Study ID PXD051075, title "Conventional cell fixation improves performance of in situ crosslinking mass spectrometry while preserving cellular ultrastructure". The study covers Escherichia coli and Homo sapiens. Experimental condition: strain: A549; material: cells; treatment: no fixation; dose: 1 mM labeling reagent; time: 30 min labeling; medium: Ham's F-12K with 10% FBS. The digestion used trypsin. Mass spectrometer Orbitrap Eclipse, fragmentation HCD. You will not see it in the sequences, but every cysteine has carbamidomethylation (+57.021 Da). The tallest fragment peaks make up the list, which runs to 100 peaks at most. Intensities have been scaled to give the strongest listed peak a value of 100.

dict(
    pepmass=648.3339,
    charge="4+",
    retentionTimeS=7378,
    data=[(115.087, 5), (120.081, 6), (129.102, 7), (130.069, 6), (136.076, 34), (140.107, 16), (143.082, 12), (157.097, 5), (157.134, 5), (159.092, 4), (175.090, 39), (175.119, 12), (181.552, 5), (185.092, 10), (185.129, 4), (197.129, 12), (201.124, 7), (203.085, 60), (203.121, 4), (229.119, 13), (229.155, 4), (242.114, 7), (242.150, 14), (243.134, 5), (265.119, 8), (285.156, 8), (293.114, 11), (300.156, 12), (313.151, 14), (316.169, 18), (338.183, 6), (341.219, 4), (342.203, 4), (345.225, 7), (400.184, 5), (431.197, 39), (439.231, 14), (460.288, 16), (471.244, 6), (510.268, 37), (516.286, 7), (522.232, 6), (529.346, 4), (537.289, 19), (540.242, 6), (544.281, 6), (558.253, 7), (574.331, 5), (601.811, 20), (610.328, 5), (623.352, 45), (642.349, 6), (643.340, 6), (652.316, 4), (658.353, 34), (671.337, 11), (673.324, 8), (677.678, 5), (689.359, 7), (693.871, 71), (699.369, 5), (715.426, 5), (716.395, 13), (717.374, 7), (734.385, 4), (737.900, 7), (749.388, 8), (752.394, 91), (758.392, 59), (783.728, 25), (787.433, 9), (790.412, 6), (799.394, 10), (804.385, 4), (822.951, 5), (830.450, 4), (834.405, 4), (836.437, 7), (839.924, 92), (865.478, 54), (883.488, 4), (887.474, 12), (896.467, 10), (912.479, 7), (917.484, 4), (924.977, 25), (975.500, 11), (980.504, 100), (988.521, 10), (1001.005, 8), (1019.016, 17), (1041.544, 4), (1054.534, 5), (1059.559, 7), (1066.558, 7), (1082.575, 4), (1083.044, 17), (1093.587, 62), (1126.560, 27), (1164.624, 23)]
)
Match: AAVPSGASTGIYEALELRDNDK(prop)TR
Match probability: 0.85
Monoisotopic mass: 2589.3035 Da
Precursor error: +1.2 ppm
Intensity explained: 37%
Cleavages seen: 19 of 23
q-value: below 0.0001
Protein's organism: Homo sapiens
Observed mass: 2589.306 Da
Order not fixed by the main ion series: L17-R18, N20-D21, K22-T23
Interpreted peaks: {"115.087": "a2+", "136.076": "imm. Y", "143.082": "b2+", "175.119": "y1+", "242.114": "internal-PSG", "242.150": "b3+", "313.151": "internal-PSGA", "400.184": "internal-PSGAS", "460.288": "y3+", "537.289": "y8++", "601.811": "y9++", "658.353": "y10++", "689.359": "y5+", "693.871": "y11++", "749.388": "y12-H2O++", "758.392": "y12++", "783.728": "y21+++", "799.394": "b10+", "804.385": "y6+", "839.924": "y13++", "896.467": "y14++", "912.479": "b11+", "924.977": "y15++", "975.500": "y16++", "1019.016": "y17++", "1054.534": "y18++", "1083.044": "y19++", "1126.560": "y20++"}